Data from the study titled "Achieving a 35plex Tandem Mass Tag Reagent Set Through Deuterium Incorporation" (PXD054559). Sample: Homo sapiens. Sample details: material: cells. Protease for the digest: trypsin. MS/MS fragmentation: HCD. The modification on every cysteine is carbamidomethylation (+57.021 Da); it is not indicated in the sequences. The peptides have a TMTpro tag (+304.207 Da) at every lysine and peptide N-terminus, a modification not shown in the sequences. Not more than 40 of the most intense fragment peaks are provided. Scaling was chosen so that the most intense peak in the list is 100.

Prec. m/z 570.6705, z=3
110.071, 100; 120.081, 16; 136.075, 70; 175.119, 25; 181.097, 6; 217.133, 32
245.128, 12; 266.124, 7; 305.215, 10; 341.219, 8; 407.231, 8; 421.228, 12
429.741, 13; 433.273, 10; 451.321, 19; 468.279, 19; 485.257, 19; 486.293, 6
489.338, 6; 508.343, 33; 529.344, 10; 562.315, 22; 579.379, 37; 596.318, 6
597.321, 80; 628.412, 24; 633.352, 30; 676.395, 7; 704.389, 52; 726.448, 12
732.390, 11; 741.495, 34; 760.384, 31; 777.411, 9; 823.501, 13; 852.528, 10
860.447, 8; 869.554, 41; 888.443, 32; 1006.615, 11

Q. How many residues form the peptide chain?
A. Number of residues: 12.

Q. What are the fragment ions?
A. 110.071 is immonium H, 175.119 is y1, 266.124 is int(HQ), 305.215 is cleaved tag, 341.219 is int(QIV), 421.228 is b5++, 433.273 is b1, 485.257 is b6++, 529.344 is y4, 562.315 is b2, 628.412 is y5, 633.352 is b3, 676.395 is a4, 704.389 is b4, 741.495 is y6, 852.528 is y7-NH3, 869.554 is y7, 1006.615 is y8

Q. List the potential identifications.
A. QEAAHQIVQLIR (very high, 99%)

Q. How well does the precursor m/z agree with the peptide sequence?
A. The m/z calculates to 570.6709, so the error is -0.7 ppm.